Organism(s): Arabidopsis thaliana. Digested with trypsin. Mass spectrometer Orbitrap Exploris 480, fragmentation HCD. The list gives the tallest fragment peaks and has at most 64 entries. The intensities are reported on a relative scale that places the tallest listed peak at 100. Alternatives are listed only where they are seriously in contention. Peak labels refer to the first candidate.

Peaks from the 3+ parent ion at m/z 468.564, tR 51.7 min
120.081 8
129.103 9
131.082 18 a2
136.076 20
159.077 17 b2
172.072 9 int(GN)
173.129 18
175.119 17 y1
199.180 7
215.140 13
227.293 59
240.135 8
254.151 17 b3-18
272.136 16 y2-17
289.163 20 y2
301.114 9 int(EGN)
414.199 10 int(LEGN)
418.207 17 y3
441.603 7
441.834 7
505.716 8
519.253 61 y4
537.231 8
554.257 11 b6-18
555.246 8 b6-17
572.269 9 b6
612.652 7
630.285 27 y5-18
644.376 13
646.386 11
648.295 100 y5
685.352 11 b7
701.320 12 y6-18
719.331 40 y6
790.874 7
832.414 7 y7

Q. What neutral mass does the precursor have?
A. Take the m/z, subtract 1.00728, multiply what remains by 3, and you get 1402.670 Da.

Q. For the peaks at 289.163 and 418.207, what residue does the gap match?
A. Difference 129.044, in line with glutamate (E) (residue mass 129.043).

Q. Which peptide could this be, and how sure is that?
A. ASLEGNLAETENR
Assignment confidence: confident
Other possibilities: none

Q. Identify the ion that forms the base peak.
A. It is y5 at m/z 648.295: the last 5 residues (ETENR), charge 1+.

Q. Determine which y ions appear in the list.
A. y1, y2, y3, y4, y5, y6 and y7.

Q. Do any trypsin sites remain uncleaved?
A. None.

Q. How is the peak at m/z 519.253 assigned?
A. Ion: y4. m/z: 519.253. Corresponds to the last 4 residues (TENR), charge 1+.